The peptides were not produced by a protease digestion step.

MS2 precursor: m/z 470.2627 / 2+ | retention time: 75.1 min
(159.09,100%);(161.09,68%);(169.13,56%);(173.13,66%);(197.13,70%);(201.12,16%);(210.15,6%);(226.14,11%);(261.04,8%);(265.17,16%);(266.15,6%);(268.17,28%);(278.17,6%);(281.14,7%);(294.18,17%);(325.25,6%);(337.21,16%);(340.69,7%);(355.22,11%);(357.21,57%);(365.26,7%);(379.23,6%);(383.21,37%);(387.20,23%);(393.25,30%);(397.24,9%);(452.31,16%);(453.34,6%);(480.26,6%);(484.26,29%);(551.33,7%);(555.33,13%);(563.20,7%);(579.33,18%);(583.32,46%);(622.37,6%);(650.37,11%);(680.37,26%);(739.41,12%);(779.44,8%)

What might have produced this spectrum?
1. SLWPVPVAA (firm)

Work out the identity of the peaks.
- 159.09: imm. W
- 161.09: y2
- 169.13: internal PV-CO
- 173.13: a2
- 197.13: internal PV
- 201.12: b2
- 268.17: internal PVA
- 294.18: internal PVP
- 357.21: y4
- 383.21: internal WPV
- 387.20: b3
- 393.25: internal PVPV
- 480.26: internal WPVP
- 484.26: b4
- 555.33: a5
- 583.32: b5
- 680.37: b6
- 739.41: y7
- 779.44: b7

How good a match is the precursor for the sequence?
Against the calculated m/z of 470.2686, the error is -12.4 ppm.

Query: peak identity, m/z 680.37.
What appears at m/z 680.37 is b6, namely the first 6 residues (SLWPVP), charge 1+.

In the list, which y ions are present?
y2, y4 and y7.

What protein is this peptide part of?
Tetratricopeptide repeat protein 28 (TTC28, Q96AY4), residues 1656 to 1664.